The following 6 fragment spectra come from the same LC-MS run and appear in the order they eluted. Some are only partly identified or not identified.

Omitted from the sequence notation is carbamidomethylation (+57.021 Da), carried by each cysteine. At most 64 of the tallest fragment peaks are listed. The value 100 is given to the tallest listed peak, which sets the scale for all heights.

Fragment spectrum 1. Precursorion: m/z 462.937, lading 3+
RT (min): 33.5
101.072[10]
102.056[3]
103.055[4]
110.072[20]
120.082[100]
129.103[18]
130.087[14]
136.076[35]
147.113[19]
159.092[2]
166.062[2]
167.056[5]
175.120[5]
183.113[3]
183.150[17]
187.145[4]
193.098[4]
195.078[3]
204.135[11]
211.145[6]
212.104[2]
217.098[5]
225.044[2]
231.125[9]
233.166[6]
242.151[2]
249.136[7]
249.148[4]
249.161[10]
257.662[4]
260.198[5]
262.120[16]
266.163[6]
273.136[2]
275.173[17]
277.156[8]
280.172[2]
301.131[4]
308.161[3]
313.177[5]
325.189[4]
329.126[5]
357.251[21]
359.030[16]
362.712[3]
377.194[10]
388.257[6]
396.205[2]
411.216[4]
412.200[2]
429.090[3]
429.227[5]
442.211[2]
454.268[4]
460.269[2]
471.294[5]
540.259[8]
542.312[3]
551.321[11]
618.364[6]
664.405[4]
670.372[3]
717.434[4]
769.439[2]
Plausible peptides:
1. KHYLQVFNPIK: 99%
Modified residues: none
Backbone bonds with an ion: 9 of 10
Observed mass: 1385.789 Da
Peak annotations: 147.113 [y1], 260.198 [y2], 357.251 [y3], 471.294 [y4], 618.364 [y5], 717.434 [y6], 266.163 [b2], 429.227 [b3], 542.312 [b4], 670.372 [b5], 769.439 [b6], 129.103 [y1-H2O], 130.087 [y1-NH3], 454.268 [y4-NH3], 249.136 [b2-NH3], 411.216 [b3-H2O], 412.200 [b3-NH3], 183.150 [internal-PI-CO], 211.145 [internal-PI], 212.104 [internal-NP], 242.151 [internal-LQ], 249.161 [internal-YL-CO], 262.120 [internal-FN], 273.136 [internal-HY-CO], 277.156 [internal-YL], 301.131 [internal-HY], 325.189 [internal-NPI], 101.072 [imm Q], 110.072 [imm H], 120.082 [imm F], 136.076 [imm Y]

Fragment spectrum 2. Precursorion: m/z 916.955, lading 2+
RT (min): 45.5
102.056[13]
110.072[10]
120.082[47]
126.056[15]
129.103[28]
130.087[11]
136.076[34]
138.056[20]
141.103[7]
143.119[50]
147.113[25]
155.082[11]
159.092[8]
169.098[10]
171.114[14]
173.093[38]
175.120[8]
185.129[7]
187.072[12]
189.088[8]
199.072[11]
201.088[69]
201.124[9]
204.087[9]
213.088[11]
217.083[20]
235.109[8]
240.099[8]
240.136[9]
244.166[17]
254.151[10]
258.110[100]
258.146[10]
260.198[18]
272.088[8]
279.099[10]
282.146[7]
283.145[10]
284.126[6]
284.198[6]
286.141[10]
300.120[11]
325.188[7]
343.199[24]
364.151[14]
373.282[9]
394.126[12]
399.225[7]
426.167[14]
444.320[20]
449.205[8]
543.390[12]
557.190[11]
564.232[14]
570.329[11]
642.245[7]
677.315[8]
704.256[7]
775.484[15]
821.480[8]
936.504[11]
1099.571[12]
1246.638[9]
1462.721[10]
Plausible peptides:
1. AEGISEFYDYDVALIK: 99%
Modified residues: none
Backbone bonds with an ion: 12 of 15
Observed mass: 1831.895 Da
Peak annotations: 147.113 [y1], 260.198 [y2], 373.282 [y3], 444.320 [y4], 543.390 [y5], 821.480 [y7], 936.504 [y8], 1099.571 [y9], 1246.638 [y10], 1462.721 [y12], 201.088 [b2], 258.110 [b3], 129.103 [y1-H2O], 130.087 [y1-NH3], 240.099 [b3-H2O], 173.093 [a2], 143.119 [internal-GI-CO], 171.114 [internal-GI], 185.129 [internal-AL], 187.072 [internal-EG], 189.088 [internal-SE-CO], 199.072 [internal-SE-H2O], 201.124 [internal-IS], 217.083 [internal-SE], 240.136 [internal-GIS-H2O], 258.146 [internal-GIS], 279.099 [internal-YD], 284.198 [internal-VAL], 286.141 [internal-DVA], 364.151 [internal-SEF], 394.126 [internal-DYD], 399.225 [internal-DVAL], 426.167 [internal-FYD], 449.205 [internal-YDVA], 557.190 [internal-YDYD], 102.056 [imm E], 120.082 [imm F], 136.076 [imm Y]

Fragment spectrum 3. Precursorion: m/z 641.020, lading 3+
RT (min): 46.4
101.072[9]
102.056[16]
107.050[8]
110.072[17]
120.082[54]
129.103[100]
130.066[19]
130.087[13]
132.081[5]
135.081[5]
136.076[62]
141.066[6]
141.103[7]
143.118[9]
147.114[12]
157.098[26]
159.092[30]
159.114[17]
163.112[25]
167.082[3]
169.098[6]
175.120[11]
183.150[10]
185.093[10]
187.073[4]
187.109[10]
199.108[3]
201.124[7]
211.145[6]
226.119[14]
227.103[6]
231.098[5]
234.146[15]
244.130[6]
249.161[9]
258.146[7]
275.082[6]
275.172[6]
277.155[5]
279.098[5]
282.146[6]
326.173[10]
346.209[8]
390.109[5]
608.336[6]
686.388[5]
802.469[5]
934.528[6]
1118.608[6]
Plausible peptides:
1. GVSVYLSPPSPLDLYVSK: 90%
Modified residues: none
Backbone bonds with an ion: 7 of 17
Observed mass: 1920.038 Da
Peak annotations: 147.114 [y1], 234.146 [y2], 934.528 [y8], 1118.608 [y10], 608.336 [y11++], 157.098 [b2], 244.130 [b3], 130.087 [y1-NH3], 226.119 [b3-H2O], 129.103 [a2], 159.114 [internal-VS-CO], 167.082 [internal-SP-H2O], 169.098 [internal-VS-H2O], 183.150 [internal-PL-CO], 185.093 [internal-SP], 187.109 [internal-VS], 201.124 [internal-LS], 211.145 [internal-PL], 249.161 [internal-YL-CO], 277.155 [internal-YL], 282.146 [internal-SPP], 326.173 [internal-PLD], 136.076 [imm Y]

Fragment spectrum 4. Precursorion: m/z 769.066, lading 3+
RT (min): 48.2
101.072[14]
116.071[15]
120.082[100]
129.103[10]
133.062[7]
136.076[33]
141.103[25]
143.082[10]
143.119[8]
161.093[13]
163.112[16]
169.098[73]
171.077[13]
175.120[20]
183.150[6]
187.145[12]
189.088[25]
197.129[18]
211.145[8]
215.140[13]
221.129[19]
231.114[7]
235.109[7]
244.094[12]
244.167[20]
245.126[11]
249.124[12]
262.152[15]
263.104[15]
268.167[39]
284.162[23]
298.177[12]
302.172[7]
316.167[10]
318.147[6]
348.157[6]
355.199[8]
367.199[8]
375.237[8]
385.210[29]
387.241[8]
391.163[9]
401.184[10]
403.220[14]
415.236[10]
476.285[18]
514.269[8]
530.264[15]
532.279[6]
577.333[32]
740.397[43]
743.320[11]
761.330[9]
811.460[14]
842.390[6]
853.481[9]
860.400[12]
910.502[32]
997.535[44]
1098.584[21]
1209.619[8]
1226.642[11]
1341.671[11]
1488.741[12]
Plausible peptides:
1. STITFPAVFDQTSGLYTTISR: 99%
Modified residues: none
Backbone bonds with an ion: 16 of 20
Observed mass: 2304.176 Da
Peak annotations: 175.120 [y1], 262.152 [y2], 375.237 [y3], 476.285 [y4], 577.333 [y5], 740.397 [y6], 853.481 [y7], 910.502 [y8], 997.535 [y9], 1098.584 [y10], 1226.642 [y11], 1341.671 [y12], 1488.741 [y13], 189.088 [b2], 302.172 [b3], 403.220 [b4], 245.126 [y2-NH3], 1209.619 [y11-NH3], 171.077 [b2-H2O], 284.162 [b3-H2O], 385.210 [b4-H2O], 532.279 [b5-H2O], 161.093 [a2], 141.103 [internal-PA-CO], 169.098 [internal-PA], 187.145 [internal-TI-CO], 197.129 [internal-TI-H2O], 215.140 [internal-TI], 221.129 [internal-TF-CO], 231.114 [internal-TF-H2O], 235.109 [internal-FD-CO], 244.094 [internal-DQ], 249.124 [internal-TF], 263.104 [internal-FD], 268.167 [internal-PAV], 316.167 [internal-FPA], 391.163 [internal-FDQ], 415.236 [internal-FPAV], 530.264 [internal-PAVFD], 101.072 [imm Q], 120.082 [imm F], 136.076 [imm Y]

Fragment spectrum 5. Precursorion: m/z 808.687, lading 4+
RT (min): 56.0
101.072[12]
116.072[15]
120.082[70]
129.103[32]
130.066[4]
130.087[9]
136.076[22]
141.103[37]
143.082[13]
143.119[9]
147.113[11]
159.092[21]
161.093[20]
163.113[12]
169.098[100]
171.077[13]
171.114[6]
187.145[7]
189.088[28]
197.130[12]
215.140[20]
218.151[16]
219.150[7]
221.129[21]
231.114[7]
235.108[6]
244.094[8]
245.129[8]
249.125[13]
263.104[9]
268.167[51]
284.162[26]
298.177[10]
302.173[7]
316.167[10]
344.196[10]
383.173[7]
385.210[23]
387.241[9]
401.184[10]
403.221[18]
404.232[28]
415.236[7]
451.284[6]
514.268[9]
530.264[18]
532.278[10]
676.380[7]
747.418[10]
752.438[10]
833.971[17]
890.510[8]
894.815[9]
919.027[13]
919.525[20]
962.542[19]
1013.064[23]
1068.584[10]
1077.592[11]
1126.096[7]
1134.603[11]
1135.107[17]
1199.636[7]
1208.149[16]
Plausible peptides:
1. STITFPAVFDQTSGLYTTISRVVASGKWAK: 99%
Modified residues: none
Backbone bonds with an ion: 17 of 29
Observed mass: 3230.719 Da
Peak annotations: 147.113 [y1], 218.151 [y2], 404.232 [y3], 676.380 [y6], 747.418 [y7], 752.438 [y14++], 833.971 [y15++], 890.510 [y16++], 919.027 [y17++], 962.542 [y18++], 1013.064 [y19++], 1134.603 [y21++], 1208.149 [y22++], 894.815 [y25+++], 189.088 [b2], 302.173 [b3], 403.221 [b4], 129.103 [y1-H2O], 130.087 [y1-NH3], 415.236 [y8-NH3++], 1068.584 [y20-NH3++], 1126.096 [y21-NH3++], 1199.636 [y22-NH3++], 171.077 [b2-H2O], 284.162 [b3-H2O], 385.210 [b4-H2O], 532.278 [b5-H2O], 161.093 [a2], 141.103 [internal-PA-CO], 143.119 [internal-AV-CO], 169.098 [internal-PA], 171.114 [internal-AV], 187.145 [internal-TI-CO], 197.130 [internal-TI-H2O], 215.140 [internal-TI], 221.129 [internal-TF-CO], 231.114 [internal-TF-H2O], 235.108 [internal-FD-CO], 244.094 [internal-DQ], 245.129 [internal-FP], 249.125 [internal-TF], 263.104 [internal-FD], 268.167 [internal-PAV], 316.167 [internal-FPA], 344.196 [internal-ASGK], 530.264 [internal-PAVFD], 101.072 [imm Q], 120.082 [imm F], 136.076 [imm Y], 159.092 [imm W], 919.525 [y17++ 13C], 1135.107 [y21++ 13C]

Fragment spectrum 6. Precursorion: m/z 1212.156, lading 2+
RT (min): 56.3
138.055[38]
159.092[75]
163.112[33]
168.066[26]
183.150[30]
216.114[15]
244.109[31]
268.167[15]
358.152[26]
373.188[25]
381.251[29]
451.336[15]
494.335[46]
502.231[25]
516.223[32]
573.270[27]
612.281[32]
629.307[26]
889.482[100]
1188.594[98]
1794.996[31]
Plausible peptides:
1. SAGWNIPIGLLLPSDPFQEAVAK: 60%
Observed mass: 2422.297 Da
Peak annotations: 889.482 [y8], 1188.594 [y11], 1794.996 [y17], 516.223 [b5], 629.307 [b6], 612.281 [b6-NH3], 216.114 [internal-GW-CO], 244.109 [internal-GW], 268.167 [internal-PIG], 358.152 [internal-GWN], 373.188 [internal-PFQ], 381.251 [internal-IPIG], 494.335 [internal-PIGLL], 502.231 [internal-PFQE], 573.270 [internal-PFQEA], 159.092 [imm W]

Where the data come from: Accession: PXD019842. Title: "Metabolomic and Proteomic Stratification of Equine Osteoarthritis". Origin (species): Equus caballus. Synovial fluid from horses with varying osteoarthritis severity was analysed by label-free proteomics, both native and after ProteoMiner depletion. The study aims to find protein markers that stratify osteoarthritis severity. Sample conditions: material: synovial fluid; extract: native (no depletion). The proteins were cleaved with trypsin. The instrument in this experiment was Q Exactive.